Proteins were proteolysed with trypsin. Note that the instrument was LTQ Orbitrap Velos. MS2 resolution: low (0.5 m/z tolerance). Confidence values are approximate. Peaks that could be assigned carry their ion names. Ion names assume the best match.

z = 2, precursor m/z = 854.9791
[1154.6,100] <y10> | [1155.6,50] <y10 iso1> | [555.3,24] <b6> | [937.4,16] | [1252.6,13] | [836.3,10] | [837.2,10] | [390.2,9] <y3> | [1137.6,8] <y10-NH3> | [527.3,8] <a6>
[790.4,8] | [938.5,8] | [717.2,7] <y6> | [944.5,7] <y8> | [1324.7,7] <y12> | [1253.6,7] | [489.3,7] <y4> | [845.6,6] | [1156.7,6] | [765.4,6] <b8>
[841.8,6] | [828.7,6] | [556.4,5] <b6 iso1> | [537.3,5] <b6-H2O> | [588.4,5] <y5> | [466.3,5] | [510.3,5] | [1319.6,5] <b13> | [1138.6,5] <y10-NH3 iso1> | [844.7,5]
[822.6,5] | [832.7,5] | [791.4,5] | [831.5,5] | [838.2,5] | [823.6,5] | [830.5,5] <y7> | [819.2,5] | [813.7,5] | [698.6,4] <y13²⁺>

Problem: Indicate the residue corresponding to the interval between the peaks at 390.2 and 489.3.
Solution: The residue mass of valine (V) is 99.1, which matches the gap of 99.1.

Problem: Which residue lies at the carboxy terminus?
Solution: Arginine (R).

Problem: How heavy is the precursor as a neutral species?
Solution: 1707.944 Da, where the mass equals 2 times (m/z − 1.00728).

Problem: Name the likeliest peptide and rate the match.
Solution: LAEAGLPLNLEVVSQR [0.99]

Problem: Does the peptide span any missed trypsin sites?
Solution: No.

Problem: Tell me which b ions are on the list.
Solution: b6, b8 and b13.

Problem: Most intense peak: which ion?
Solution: m/z 1154.6: y10, the last 10 residues (PLNLEVVSQR), charge 1+.

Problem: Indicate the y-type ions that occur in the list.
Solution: y3, y4, y5, y6, y7, y8, y10, y12 and y13.